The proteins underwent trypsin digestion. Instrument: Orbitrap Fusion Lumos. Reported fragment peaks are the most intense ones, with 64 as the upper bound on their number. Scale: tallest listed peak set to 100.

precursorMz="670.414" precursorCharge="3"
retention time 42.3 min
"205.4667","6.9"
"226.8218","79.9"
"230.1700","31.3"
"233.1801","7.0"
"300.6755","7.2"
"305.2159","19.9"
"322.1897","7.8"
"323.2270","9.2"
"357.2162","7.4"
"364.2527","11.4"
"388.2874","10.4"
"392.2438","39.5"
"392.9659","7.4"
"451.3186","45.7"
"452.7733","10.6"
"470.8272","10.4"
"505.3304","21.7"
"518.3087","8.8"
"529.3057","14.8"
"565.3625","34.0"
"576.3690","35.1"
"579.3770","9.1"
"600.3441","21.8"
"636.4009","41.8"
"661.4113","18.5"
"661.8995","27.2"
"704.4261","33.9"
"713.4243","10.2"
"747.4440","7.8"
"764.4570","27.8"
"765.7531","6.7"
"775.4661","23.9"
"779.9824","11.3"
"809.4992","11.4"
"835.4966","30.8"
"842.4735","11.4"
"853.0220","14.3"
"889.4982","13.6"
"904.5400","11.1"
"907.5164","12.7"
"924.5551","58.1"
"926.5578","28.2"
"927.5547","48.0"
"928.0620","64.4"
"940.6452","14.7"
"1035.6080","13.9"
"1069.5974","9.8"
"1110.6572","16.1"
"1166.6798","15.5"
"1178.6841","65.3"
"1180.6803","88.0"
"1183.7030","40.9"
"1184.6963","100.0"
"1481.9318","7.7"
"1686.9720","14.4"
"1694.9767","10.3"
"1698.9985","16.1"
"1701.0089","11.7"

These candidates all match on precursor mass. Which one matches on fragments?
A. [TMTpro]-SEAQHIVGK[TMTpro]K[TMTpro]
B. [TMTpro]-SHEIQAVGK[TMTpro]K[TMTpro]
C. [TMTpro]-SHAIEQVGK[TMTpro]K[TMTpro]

C, that is, [TMTpro]-SHAIEQVGK[TMTpro]K[TMTpro].

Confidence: 99%
Peak assignments: 300.6755 (b3^2), 305.2159 (whole tag), 357.2162 (b4^2), 364.2527 (a1), 392.2438 (b1), 451.3186 (y1), 470.8272 (y3^2), 529.3057 (b2), 600.3441 (b3), 713.4243 (b4), 809.4992 (y9^2), 842.4735 (b5), 940.6452 (y3), 1069.5974 (b7)